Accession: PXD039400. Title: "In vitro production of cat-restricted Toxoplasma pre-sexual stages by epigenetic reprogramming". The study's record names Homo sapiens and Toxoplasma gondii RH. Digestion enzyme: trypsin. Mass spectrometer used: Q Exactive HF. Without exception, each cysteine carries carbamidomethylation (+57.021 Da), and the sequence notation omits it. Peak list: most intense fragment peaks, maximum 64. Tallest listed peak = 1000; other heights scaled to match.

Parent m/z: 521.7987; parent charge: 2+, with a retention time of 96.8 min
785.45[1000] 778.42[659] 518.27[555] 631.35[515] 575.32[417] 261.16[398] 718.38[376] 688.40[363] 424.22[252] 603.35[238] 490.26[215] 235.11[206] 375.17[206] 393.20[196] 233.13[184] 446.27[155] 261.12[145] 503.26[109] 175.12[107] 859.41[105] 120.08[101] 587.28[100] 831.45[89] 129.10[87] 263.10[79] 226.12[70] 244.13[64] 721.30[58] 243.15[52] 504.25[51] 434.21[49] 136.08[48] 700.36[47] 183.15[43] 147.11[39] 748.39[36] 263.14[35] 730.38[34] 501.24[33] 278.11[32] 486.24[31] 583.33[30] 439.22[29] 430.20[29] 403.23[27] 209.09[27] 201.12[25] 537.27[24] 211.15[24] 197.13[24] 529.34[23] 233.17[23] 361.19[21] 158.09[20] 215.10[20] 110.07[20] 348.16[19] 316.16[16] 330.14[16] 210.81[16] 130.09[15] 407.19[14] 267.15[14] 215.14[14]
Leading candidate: SGLPLEASLR
Conf.: very strong
Modified residues: none | Molecular formula: C45H79N13O15 | Calculated mass: 1041.5819 Da | Precursor mass error: +0.9 ppm | Intensity explained: 26% | Observed mass: 1041.583 Da
Fragment matches:
785.45[1000][y7] 778.42[659][none] 518.27[555][none] 631.35[515][none] 575.32[417][y5] 261.16[398][none] 718.38[376][none] 688.40[363][y6] 424.22[252][none] 603.35[238][none] 490.26[215][none] 235.11[206][none] 375.17[206][none] 393.20[196][none] 233.13[184][none] 446.27[155][y4] 261.12[145][none] 503.26[109][none] 175.12[107][y1] 859.41[105][none] 120.08[101][none] 587.28[100][none] 831.45[89][none] 129.10[87][none] 263.10[79][none] 226.12[70][none] 244.13[64][none] 721.30[58][none] 243.15[52][none] 504.25[51][none] 434.21[49][none] 136.08[48][none] 700.36[47][none] 183.15[43][none] 147.11[39][none] 748.39[36][none] 263.14[35][none] 730.38[34][none] 501.24[33][none] 278.11[32][none] 486.24[31][none] 583.33[30][none] 439.22[29][none] 430.20[29][none] 403.23[27][none] 209.09[27][none] 201.12[25][none] 537.27[24][none] 211.15[24][none] 197.13[24][none] 529.34[23][none] 233.17[23][none] 361.19[21][none] 158.09[20][y1-NH3] 215.10[20][none] 110.07[20][none] 348.16[19][none] 316.16[16][none] 330.14[16][none] 210.81[16][none] 130.09[15][none] 407.19[14][none] 267.15[14][none] 215.14[14][none]